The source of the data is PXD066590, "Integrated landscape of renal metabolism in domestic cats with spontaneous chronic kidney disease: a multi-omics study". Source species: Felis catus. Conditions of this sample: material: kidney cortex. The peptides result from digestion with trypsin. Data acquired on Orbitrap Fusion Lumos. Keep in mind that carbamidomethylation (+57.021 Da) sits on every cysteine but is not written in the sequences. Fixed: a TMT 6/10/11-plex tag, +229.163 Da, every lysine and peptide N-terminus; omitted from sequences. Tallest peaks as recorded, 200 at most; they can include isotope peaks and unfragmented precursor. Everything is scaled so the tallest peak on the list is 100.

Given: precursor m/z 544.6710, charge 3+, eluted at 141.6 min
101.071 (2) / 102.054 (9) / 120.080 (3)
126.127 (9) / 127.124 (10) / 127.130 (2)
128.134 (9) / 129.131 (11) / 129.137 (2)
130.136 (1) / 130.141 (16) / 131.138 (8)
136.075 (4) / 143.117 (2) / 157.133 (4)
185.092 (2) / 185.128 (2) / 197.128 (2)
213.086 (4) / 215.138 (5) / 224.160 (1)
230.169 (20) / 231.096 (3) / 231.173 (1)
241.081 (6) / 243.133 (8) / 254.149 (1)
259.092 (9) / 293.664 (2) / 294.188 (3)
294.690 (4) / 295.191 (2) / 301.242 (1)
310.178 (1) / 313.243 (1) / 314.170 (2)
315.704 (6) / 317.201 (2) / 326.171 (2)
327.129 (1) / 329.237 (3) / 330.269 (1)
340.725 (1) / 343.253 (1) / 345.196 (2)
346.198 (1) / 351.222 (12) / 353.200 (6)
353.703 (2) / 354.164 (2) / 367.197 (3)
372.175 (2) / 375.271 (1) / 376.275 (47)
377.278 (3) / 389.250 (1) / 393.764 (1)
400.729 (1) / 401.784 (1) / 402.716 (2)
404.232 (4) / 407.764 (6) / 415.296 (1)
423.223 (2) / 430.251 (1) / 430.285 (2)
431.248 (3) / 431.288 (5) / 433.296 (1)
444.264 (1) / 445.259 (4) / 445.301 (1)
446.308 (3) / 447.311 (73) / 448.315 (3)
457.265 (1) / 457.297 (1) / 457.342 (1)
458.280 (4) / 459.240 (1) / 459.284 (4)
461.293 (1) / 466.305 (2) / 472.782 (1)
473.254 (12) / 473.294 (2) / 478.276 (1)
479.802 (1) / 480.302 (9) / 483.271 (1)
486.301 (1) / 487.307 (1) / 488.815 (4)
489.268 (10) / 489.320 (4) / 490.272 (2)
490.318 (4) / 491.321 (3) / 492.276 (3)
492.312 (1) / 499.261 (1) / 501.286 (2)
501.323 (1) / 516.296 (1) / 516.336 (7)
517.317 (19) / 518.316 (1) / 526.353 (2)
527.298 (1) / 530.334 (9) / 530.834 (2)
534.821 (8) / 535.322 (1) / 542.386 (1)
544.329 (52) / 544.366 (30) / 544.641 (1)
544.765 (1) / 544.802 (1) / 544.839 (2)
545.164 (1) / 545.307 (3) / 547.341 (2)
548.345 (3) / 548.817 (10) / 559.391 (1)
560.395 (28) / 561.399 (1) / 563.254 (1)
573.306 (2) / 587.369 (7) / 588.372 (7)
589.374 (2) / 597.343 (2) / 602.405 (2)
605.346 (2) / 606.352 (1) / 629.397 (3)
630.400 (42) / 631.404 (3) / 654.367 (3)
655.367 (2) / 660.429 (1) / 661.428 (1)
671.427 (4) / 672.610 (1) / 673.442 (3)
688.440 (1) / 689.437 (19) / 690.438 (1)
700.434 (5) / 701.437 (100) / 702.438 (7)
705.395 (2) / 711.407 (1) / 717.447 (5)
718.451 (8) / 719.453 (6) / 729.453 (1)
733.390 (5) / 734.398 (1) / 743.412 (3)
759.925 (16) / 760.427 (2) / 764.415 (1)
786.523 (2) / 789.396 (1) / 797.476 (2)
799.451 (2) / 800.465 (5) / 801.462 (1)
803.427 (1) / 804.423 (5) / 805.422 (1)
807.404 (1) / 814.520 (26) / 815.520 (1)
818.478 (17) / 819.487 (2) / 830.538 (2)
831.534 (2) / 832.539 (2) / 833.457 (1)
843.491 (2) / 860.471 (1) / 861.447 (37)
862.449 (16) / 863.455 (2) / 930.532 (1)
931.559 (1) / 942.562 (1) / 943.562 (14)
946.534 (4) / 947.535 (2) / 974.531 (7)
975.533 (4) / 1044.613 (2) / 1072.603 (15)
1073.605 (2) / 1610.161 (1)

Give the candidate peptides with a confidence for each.
SSILAIEELAK (prob. 99%)

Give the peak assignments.
102.05,imm(E)
126.13,reporter ion
127.12,reporter ion
127.13,reporter ion
128.13,reporter ion
129.13,reporter ion
129.14,reporter ion
130.14,reporter ion
130.14,reporter ion
131.14,reporter ion
157.13,int. LA-CO
185.13,int. LA
215.14,int. IE-CO
224.16,y2++
230.17,tag ion
231.10,int. EE-CO
231.17,tag ion iso1
241.08,int. EE-H2O
243.13,int. IE
259.09,int. EE
314.17,int. AIE
317.20,b1
354.16,int. IEE-H2O
372.18,int. IEE
376.28,y1
377.28,y1 iso1
404.23,b2
430.29,y2-NH3
447.31,y2
448.32,y2 iso1
489.32,a3
517.32,b3
518.32,b3 iso1
542.39,y3-H2O
560.40,y3
561.40,y3 iso1
602.41,a4
630.40,b4
631.40,b4 iso1
671.43,y4-H2O
673.44,a5
689.44,y4
690.44,y4 iso1
701.44,b5
702.44,b5 iso1
786.52,a6
800.47,y5-H2O
801.46,y5-H2O iso1
814.52,b6
815.52,b6 iso1
818.48,y5
819.49,y5 iso1
931.56,y6
943.56,b7
1044.61,a8
1072.60,b8
1073.61,b8 iso1

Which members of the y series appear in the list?
y1, y2, y3, y4, y5 and y6.